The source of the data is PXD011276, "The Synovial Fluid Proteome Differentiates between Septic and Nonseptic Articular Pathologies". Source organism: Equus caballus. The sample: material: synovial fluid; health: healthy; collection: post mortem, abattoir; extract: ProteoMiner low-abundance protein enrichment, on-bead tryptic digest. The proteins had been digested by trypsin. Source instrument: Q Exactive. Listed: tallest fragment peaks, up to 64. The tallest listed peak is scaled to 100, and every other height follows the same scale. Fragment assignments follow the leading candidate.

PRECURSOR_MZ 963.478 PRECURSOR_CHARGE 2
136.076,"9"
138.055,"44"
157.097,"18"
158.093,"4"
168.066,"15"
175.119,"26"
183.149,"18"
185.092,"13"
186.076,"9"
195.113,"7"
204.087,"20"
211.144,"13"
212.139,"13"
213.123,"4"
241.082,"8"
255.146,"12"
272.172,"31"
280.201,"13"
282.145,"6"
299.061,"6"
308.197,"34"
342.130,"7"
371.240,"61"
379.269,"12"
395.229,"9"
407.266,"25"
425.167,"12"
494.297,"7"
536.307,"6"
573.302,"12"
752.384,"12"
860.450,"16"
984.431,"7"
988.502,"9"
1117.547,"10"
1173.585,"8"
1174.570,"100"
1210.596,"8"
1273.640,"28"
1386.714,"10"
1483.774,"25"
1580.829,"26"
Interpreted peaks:
* 157.10 = int. VG
* 158.09 = y1-NH3
* 175.12 = y1
* 183.15 = int. PL-CO
* 185.09 = int. SP
* 195.11 = int. PP
* 211.14 = int. PL
* 241.08 = b2-H2O
* 255.15 = y2-NH3
* 272.17 = y2
* 282.15 = int. SPP
* 308.20 = int. PPL
* 371.24 = y3
* 395.23 = int. SPPL
* 407.27 = int. PPLV
* 425.17 = b4-H2O
* 573.30 = y5
* 752.38 = b7
* 860.45 = y8
* 988.50 = y9
* 1117.55 = y10
* 1174.57 = y11
* 1273.64 = y12
* 1386.71 = y13
* 1483.77 = y14
* 1580.83 = y15
Peptide call: EESPPLVGQ[Deamidated]QSTVSDVPR [fairly confident, 95%]
Formula: C81H132N22O32
Monoisotopic mass: 1924.9378 Da
Bonds covered: 12 of 17
Organism: Equus caballus
Observed mass: 1924.941 Da
Stretches of unproven order: E1-S3, S11-V13, S14-D15